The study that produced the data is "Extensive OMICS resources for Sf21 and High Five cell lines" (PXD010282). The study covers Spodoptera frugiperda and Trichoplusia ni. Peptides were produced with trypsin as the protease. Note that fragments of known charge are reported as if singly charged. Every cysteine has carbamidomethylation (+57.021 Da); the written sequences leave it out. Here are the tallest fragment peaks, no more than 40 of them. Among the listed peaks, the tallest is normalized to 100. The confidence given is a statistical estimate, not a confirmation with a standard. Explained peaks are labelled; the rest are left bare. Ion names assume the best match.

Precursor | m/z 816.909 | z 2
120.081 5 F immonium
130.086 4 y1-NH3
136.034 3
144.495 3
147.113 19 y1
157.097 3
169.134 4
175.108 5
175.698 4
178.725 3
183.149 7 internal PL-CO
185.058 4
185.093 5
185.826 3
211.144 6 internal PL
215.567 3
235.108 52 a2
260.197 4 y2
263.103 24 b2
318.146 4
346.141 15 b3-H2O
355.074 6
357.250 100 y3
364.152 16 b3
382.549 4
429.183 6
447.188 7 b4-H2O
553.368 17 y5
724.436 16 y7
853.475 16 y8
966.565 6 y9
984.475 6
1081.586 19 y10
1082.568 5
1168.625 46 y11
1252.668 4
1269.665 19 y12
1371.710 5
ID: DFTTSDLEGNPVPLK
Match probability: 99%
Modifications: none; Matched intensity: 84%; Backbone bonds with an ion: 11 of 14; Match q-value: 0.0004; Organism: Trichoplusia ni; Precursor neutral mass: 1631.803 Da; Termini: one end was not made by the enzyme; Residues whose order the peaks leave open: D1-F2, G9-N10, P11-V12